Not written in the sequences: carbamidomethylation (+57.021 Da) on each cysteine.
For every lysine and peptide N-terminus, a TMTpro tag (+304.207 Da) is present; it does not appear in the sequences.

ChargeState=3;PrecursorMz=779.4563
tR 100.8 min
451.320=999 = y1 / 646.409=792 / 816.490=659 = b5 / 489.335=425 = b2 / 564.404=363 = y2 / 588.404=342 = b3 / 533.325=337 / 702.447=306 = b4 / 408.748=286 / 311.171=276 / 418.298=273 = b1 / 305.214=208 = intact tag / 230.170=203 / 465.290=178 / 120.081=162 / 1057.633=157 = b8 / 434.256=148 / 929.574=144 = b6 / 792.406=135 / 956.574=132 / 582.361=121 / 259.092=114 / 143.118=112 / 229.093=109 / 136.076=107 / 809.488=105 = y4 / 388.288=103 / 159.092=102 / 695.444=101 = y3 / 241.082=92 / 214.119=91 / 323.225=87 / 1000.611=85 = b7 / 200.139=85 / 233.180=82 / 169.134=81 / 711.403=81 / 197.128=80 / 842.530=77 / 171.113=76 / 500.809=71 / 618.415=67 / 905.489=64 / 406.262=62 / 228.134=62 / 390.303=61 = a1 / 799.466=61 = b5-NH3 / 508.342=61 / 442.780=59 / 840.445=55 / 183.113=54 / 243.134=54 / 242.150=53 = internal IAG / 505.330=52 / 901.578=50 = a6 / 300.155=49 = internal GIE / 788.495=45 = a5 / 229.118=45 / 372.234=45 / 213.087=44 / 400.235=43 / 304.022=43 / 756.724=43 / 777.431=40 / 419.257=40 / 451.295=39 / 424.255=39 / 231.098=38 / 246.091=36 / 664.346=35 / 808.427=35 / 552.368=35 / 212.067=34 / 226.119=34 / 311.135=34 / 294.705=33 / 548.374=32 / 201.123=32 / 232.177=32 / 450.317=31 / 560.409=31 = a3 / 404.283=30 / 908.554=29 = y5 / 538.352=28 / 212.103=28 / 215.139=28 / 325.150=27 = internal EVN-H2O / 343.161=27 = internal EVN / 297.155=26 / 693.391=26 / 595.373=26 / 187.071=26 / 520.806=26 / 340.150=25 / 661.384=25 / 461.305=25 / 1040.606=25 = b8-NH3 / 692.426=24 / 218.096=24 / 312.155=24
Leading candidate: LAVNNIAGIEEVNMIK (very strong)
Explained intensity: 43% | Cleavages seen: 13 of 15 | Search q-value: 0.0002 | Protein match: Transcription factor BTF3 (Btf3l4, A0ABK0LKW9) | Position in protein: 247-262 | Organism: Rattus norvegicus | Neutral mass: 2335.347 Da | Residues whose order the peaks leave open: I9-E11

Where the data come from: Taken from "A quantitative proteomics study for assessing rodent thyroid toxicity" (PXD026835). The material is from Rattus norvegicus. Proteolytic enzyme: trypsin. Spectra from Q Exactive HF, fragmentation method HCD.